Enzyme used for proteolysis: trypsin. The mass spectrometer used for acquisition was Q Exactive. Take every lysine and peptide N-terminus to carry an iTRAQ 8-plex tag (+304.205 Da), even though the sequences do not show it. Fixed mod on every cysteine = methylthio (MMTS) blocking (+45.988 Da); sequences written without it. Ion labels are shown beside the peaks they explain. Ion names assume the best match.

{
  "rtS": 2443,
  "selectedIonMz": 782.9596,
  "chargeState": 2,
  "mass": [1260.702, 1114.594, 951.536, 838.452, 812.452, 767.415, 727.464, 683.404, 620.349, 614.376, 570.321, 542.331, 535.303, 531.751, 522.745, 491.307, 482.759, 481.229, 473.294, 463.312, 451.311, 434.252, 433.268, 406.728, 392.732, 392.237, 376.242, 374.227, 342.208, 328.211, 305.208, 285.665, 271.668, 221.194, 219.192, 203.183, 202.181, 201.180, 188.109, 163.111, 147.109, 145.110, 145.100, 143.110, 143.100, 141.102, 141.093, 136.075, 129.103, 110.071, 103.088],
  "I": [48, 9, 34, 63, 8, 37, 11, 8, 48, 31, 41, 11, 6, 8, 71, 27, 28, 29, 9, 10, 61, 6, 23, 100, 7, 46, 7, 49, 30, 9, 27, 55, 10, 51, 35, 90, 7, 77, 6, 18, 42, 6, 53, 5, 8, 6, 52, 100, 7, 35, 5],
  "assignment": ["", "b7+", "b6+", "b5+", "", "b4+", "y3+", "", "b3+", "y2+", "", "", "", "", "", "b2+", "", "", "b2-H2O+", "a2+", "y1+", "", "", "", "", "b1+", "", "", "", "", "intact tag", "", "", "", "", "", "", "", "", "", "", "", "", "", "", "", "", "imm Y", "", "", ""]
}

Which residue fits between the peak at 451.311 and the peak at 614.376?
The difference is 163.065, which corresponds to tyrosine (Y), residue mass 163.063.

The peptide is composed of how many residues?
8 amino acid residues.

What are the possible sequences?
SVEFALYK [confident, 99%]

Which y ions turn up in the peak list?
y1, y2 and y3.

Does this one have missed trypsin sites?
Zero missed sites.

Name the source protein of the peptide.
Uncharacterized protein (T4E_4996, A0A0V0XJ19), residues 163 to 170; the same sequence is also encoded elsewhere (other genes: 3).